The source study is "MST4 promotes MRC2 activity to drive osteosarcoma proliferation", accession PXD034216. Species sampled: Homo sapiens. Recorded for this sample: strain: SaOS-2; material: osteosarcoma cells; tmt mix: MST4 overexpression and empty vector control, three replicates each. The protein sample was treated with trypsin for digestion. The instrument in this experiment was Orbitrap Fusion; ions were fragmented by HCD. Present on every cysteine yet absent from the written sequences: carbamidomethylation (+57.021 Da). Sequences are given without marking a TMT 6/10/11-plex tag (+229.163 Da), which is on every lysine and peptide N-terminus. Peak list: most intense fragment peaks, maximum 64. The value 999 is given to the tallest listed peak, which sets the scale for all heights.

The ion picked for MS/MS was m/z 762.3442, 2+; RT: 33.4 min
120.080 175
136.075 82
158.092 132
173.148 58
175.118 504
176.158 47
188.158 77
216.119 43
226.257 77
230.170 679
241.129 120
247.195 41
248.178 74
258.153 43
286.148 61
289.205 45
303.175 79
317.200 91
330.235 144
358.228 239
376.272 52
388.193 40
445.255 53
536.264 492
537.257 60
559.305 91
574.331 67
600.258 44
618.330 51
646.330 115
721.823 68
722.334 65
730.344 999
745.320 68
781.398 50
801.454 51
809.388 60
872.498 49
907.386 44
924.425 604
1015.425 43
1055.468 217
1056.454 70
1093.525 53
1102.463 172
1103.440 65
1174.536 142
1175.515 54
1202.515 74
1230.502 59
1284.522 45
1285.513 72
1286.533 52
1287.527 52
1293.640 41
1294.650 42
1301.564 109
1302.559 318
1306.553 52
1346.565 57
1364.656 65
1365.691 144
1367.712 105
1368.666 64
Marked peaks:
- imm(F), 120.080
- imm(Y), 136.075
- y(1)-17, 158.092
- y(1), 175.118
- intact tag, 230.170
- y(2)-64, 258.153
- a(1), 330.235
- b(1), 358.228
- b(2), 445.255
- y(4)-64, 536.264
- b(3), 559.305
- y(4), 600.258
- b(4), 646.330
- p-64^2+, 730.344
- a(5), 781.398
- b(5), 809.388
- b(6)-17, 907.386
- b(6), 924.425
- y(8)-64, 1015.425
- b(7), 1055.468
- y(9)-64, 1102.463
- a(8), 1174.536
- b(8), 1202.515
Putative peptide: QSNSYDMFM[+15.9949]R
Match confidence: 85%
Also possible: QSNSYDM[+15.9949]FMR (10%)
The fragments leave the site open.
Calculated mass: 1522.6747 Da
Error: -0.6 ppm
Share of listed intensity explained: 64%
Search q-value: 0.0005
Protein match: Aspartate--tRNA ligase, cytoplasmic (DARS1, P14868)
Protein's organism: Homo sapiens
Neutral mass: 1522.674 Da